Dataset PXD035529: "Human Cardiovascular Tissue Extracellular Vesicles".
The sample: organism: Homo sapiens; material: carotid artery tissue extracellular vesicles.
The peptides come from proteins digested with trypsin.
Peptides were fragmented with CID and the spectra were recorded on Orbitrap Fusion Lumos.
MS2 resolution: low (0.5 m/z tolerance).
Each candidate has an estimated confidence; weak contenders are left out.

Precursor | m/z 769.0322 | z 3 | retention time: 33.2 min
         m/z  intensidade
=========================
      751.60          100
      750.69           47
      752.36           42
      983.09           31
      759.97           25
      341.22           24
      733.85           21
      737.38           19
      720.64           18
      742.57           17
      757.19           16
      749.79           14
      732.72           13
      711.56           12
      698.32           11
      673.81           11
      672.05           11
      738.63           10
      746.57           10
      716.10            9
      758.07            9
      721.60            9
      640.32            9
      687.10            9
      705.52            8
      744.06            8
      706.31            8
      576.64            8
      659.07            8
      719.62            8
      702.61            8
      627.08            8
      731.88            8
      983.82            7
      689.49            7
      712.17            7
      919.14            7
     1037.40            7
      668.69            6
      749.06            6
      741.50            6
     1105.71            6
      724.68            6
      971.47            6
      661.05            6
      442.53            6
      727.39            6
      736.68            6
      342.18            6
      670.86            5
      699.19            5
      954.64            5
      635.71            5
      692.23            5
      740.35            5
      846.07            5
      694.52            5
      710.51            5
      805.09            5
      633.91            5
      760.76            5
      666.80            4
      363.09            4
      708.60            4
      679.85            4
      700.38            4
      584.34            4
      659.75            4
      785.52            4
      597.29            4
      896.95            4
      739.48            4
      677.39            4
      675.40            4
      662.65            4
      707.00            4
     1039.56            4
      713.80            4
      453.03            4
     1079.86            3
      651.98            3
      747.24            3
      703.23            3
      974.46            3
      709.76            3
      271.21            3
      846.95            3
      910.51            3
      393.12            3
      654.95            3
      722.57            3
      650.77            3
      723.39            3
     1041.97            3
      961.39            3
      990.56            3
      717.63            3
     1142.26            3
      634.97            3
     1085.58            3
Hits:
1. M(ox)ETTH(ox)SFGNPSISVSTQQPPK (weak)
Measured neutral mass: 2304.075 Da
Interpreted peaks:
341.22,y3+
597.29,y5+
659.07,b12-H2O++
698.32,y6+
699.19,y6+ M+1
711.56,b13++ or y14-H2O++
720.64,y14++
971.47,y9+
983.09,b18++
1037.40,b9+